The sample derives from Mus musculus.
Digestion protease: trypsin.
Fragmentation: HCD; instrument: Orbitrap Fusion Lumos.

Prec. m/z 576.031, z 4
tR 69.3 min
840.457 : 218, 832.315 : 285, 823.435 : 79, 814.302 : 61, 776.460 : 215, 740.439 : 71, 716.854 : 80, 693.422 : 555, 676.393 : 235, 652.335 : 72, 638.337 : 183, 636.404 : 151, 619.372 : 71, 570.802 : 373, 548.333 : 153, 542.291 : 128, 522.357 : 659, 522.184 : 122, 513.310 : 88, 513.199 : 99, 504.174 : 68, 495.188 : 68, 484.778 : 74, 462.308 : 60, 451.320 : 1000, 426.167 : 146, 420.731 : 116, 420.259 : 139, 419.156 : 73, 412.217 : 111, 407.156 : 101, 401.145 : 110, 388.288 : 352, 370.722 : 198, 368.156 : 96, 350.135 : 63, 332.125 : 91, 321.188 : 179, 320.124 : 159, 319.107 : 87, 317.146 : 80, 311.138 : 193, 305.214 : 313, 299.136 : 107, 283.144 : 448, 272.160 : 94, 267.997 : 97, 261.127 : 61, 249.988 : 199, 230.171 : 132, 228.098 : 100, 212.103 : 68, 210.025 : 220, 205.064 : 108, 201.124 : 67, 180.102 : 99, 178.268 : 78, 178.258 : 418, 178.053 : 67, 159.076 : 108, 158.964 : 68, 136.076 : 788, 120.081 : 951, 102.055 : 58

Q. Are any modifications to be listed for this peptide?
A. Yes. What should be reported: oxidation on M15 and a TMTpro tag on K19.

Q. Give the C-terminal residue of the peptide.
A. Lysine (K).

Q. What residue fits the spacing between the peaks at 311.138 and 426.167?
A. The distance between the peaks is 115.029, which fits the residue mass of aspartate (D), 115.027.

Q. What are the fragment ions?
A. 120.081 (immonium F) | 136.076 (immonium Y) | 159.076 (int. SA) | 201.124 (int. LS) | 205.064 (int. M[+15.9949]G) | 261.127 (int. IM[+15.9949]) | 272.160 (int. SAI) | 283.144 (a2) | 305.214 (whole tag) | 311.138 (b2) | 317.146 (int. SASA) | 319.107 (int. M[+15.9949]GN) | 320.124 (int. FGD) | 332.125 (int. FDS-H2O) | 350.135 (int. FDS) | 407.156 (int. DSFG) | 412.217 (y5-NH3(2+)) | 420.731 (y5(2+)) | 426.167 (b3) | 451.320 (y1) | 495.188 (b4-H2O) | 513.199 (b4) | 522.357 (y2) | 619.372 (y3-NH3) | 636.404 (y3) | 676.393 (y4-NH3) | 693.422 (y4) | 776.460 (y5-CH4SO) | 814.302 (b7-H2O) | 823.435 (y5-NH3) | 832.315 (b7) | 840.457 (y5)

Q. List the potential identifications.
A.
  YFDSFGDLSSASAIM[+15.9949]GNAK[+304.2071] [firm, 99%]